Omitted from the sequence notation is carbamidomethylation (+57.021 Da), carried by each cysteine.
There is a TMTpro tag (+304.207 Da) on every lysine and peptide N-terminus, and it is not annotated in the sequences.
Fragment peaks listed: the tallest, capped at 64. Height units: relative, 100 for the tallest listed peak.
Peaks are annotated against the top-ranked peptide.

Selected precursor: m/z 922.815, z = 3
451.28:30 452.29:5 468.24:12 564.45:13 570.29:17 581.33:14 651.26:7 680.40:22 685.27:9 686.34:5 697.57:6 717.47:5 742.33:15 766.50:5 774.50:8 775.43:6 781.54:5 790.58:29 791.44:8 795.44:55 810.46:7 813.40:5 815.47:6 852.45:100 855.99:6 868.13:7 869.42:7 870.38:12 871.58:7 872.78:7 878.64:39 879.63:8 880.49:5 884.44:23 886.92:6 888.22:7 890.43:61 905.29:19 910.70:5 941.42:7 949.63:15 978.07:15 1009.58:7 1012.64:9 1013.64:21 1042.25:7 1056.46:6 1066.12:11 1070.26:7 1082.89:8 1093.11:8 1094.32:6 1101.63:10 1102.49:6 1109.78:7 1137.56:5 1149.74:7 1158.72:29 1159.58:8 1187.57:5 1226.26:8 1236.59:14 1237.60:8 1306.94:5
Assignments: 451.28: y1, 564.45: y2, 774.50: y4, 941.42: y5, 1056.46: y6, 1187.57: y7, 815.47: y12^2+, 717.47: b4, 1009.58: b6, 1137.56: b7, 1236.59: b8, 790.58: b12^2+, 855.99: b13^2+, 1158.72: b18^2+, 870.38: y13-H2O^2+, 852.45: a5, 890.43: p-H3PO4^3+, 452.29: y1 isotope, 1237.60: b8 isotope
Peptide: AIDIYEQVGTNAMDS[Phospho]PLLK
Confidence: confident, 98%
Formula: C107[13C]14H199N24[15N]4O40PS
Monoisotopic mass: 2765.4208 Da
Bonds covered: 10 of 18
From protein: Alpha-soluble NSF attachment protein (NAPA, P54920)
Species: Homo sapiens

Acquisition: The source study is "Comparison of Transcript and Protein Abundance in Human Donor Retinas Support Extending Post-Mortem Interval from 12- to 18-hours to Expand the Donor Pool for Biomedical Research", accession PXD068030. Sample: Homo sapiens. Experimental condition: material: retina (macular punch inferior to fovea); mixed in multiplex: post-mortem interval 12 h and 18 h, 7 donors; fraction: high pH fraction 25% acetonitrile. The proteins were cleaved with trypsin. The mass spectrometer used was Orbitrap Eclipse, with CID as the fragmentation method. MS2 resolution: low (0.5 m/z tolerance).